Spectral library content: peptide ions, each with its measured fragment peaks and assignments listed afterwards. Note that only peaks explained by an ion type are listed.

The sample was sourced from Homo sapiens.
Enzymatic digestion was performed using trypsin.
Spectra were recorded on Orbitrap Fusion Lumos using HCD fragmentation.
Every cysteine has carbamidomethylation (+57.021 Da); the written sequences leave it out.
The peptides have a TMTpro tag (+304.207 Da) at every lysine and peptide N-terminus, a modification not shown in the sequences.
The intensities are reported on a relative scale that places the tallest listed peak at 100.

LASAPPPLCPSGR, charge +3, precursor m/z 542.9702
167.118=4% <internal PP-CO>
175.119=5% <y1>
183.149=7% <internal PL-CO>
195.113=4% <internal PP>
211.144=4% <internal PL>
305.214=9% <whole tag>
371.175=7% <internal PLC>
390.304=9% <a1>
393.700=16% <y7^2>
399.199=6% <y4-NH3>
416.225=19% <y4>
418.299=25% <b1>
442.226=50% <y8^2>
468.227=4% <internal PPLC>
489.336=31% <b2>
490.753=17% <y9^2>
548.373=7% <a3>
558.358=40% <b3-H2O>
559.229=3% <y5-NH3>
576.256=20% <y5>
576.368=62% <b3>
619.411=20% <a4>
629.395=24% <b4-H2O>
647.405=100% <b4>
689.340=12% <y6>
769.367=4% <y7-NH3>
786.393=92% <y7>
865.433=3% <y8-H2O>
866.422=7% <y8-NH3>
883.446=71% <y8>
980.498=11% <y9>
Confidence: near certain, 99%

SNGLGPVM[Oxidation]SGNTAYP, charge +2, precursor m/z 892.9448
116.070=18% <y1>
136.075=19% <imm Y>
279.133=26% <y2>
344.163=8% <internal PVM[Oxidation]>
506.290=13% <b2>
563.311=20% <b3>
648.400=26% <a4>
676.395=100% <b4>
733.416=93% <b5>
901.542=25% <a7>
929.537=91% <b7>
1012.575=12% <b8-CH4SO>
1076.572=35% <b8>
1163.604=13% <b9>
1220.626=11% <b10>
Confidence: near certain, 99%

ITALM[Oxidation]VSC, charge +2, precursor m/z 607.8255
179.048=53% <y1>
187.108=3% <internal VS>
219.116=5% <internal M[Oxidation]V-CO>
247.111=4% <internal M[Oxidation]V>
248.070=6% <y2-H2O>
261.127=3% <internal LM[Oxidation]>
266.080=60% <y2>
305.214=4% <whole tag>
334.143=3% <internal M[Oxidation]VS>
347.138=2% <y3-H2O>
365.149=5% <y3>
390.304=5% <a1>
418.299=23% <b1>
501.336=3% <b2-H2O>
519.346=15% <b2>
562.389=4% <a3>
572.373=5% <b3-H2O>
590.383=77% <b3>
675.472=6% <a4>
703.467=100% <b4>
786.504=24% <b5-CH4SO>
850.502=51% <b5>
885.572=5% <b6-CH4SO>
921.575=2% <a6>
949.570=6% <b6>
Confidence: near certain, 99%

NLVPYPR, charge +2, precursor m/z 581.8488
158.093=4% <y1-NH3>
175.119=21% <y1>
255.145=82% <y2-NH3>
272.172=25% <y2>
305.214=7% <whole tag>
418.208=4% <y3-NH3>
419.258=25% <b1>
504.347=9% <a2>
515.261=26% <y4-NH3>
532.288=51% <y4>
532.342=62% <b2>
573.337=11% <p-NH3^2>
603.415=11% <a3>
631.356=12% <y5>
631.410=100% <b3>
728.462=4% <b4>
744.440=15% <y6>
863.530=12% <a5>
891.525=31% <b5>
Confidence: near certain, 99%

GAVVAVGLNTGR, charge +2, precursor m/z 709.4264
158.092=17% <y1-NH3>
175.119=42% <y1>
305.214=34% <whole tag>
362.236=40% <b1>
405.277=15% <a2>
430.204=29% <y4-NH3>
433.273=62% <b2>
504.346=21% <a3>
532.341=82% <b3>
599.325=17% <y6-H2O>
617.335=37% <y6>
631.410=71% <b4>
700.420=27% <p-H2O^2>
702.447=100% <b5>
716.404=37% <y7>
787.441=61% <y8>
801.515=59% <b6>
858.537=50% <b7>
886.509=79% <y9>
971.620=21% <b8>
985.577=48% <y10>
1056.614=41% <y11>
Confidence: near certain, 99%